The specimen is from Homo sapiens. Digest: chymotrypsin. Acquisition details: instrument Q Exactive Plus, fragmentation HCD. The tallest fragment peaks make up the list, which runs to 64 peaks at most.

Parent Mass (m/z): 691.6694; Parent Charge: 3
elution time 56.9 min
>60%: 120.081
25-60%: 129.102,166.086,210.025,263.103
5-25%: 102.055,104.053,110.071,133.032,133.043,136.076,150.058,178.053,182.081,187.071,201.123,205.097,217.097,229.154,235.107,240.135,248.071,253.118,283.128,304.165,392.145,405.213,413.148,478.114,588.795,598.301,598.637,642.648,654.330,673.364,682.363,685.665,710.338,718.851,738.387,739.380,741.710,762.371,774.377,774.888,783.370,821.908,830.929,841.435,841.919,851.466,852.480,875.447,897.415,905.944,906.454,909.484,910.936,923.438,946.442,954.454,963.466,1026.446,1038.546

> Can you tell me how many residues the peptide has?
The peptide is 17 residues long.

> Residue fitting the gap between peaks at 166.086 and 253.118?
gap=87.032; residue=serine (S); residue mass=87.032

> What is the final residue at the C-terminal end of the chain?
F, phenylalanine.

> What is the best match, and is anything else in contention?
1. FDENKKLTAENEKLC[+57.0215]SF (99%)

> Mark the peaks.
102.055 → imm. E
120.081 → imm. F
133.043 → imm. C(cam)
166.086 → y1
235.107 → a2
248.071 → int. C[+57.0215]S
253.118 → y2
263.103 → b2
392.145 → b3
413.148 → y3
588.795 → b10^2
642.648 → y16^3
654.330 → y5
685.665 → precursor-18^3
710.338 → b12^2
762.371 → b6
774.377 → b13^2
783.370 → y6
830.929 → b14^2
841.435 → y14^2
875.447 → b7
897.415 → y7
905.944 → y15^2
910.936 → b15^2
954.454 → b16^2
963.466 → y16^2
1026.446 → y8